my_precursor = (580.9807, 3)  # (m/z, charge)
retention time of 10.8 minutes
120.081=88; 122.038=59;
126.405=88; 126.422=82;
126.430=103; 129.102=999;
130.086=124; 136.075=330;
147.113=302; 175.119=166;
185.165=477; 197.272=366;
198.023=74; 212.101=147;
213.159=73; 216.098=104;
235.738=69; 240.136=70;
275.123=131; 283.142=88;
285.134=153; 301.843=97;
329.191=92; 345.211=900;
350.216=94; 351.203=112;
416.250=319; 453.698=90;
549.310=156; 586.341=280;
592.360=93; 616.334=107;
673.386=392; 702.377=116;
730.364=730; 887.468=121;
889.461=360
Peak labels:
y1 147.11
y3 345.21
y4 416.25
y7 673.39
y9 889.46
b2 213.16
b3 350.22
b5 592.36
y1-H2O 129.10
y1-NH3 130.09
a2 185.17
int. NP 212.10
imm(Y) 136.08
Assignment: IVHKNPYSESAVAPTK (99%)
Molecular formula: C78H125N21O24 | Monoisotopic mass: 1739.9206 Da | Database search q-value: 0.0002 | Source protein: Uncharacterized protein (SMACR_08074, A0A8S8ZPF5) | Position in protein: 332-347 | Taxon: Sordaria macrospora | Precursor neutral mass: 1739.920 Da | Order not shown by the fragments: I1-V2, K4-N5, P6-Y7, S8-E9, S10-V12, P14-T15

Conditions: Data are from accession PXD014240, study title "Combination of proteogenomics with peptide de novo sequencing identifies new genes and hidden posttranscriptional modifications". Origin (species): Sordaria macrospora. Sample conditions: strain: R19027 (wild type); genotype: wild type; genome: PRJNA391581; material: mycelium; time: 7 days; medium: BMM liquid medium; method: trypsin digestion, pH 8. Proteins were digested with trypsin.